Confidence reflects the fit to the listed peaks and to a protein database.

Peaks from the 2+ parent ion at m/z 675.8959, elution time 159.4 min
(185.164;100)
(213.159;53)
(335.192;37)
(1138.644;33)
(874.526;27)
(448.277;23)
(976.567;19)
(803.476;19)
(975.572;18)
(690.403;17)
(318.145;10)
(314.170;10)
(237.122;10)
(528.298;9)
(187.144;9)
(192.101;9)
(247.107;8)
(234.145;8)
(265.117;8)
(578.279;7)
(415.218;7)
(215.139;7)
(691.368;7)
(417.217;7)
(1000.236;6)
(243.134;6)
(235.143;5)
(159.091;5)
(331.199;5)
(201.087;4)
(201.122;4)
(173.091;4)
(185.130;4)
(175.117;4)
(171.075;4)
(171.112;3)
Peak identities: y2 at 234.145 | y3 at 335.192 | y4 at 448.277 | y6 at 690.403 | y7 at 803.476 | y8 at 874.526 | y9 at 975.572 | y10 at 1138.644 | b2 at 213.159 | a2 at 185.164 | internal-TA at 173.091 | internal-AL at 185.130 | internal-IT-CO at 187.144 | internal-IT at 215.139 | internal-YT-CO at 237.122 | internal-LE at 243.134 | internal-YT-H2O at 247.107 | internal-YT at 265.117 | internal-ALE at 314.170 | internal-TALE at 415.218 | y9 isotope at 976.567
Peptide: IVYTALEIITSK (near certain)
PTMs: none
Molecular formula: C63H107N13O19
Monoisotopic mass: 1349.7806 Da
Precursor error: -2.5 ppm
Explained intensity: 83%
Bonds covered: 8 of 11
Observed mass: 1349.777 Da
Residues whose order the peaks leave open: I1-V2, E7-I8, S11-K12

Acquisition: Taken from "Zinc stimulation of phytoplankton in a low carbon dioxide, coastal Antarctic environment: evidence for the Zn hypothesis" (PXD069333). Sample details: organism: marine phytoplankton community (marine metagenome); material: seawater particulate biomass on GFF filter; setting: coastal Antarctic surface ocean, shipboard incubation; treatment: unamended control. Digestion of the proteins employed trypsin. The mass spectrometer used for acquisition was Orbitrap Fusion.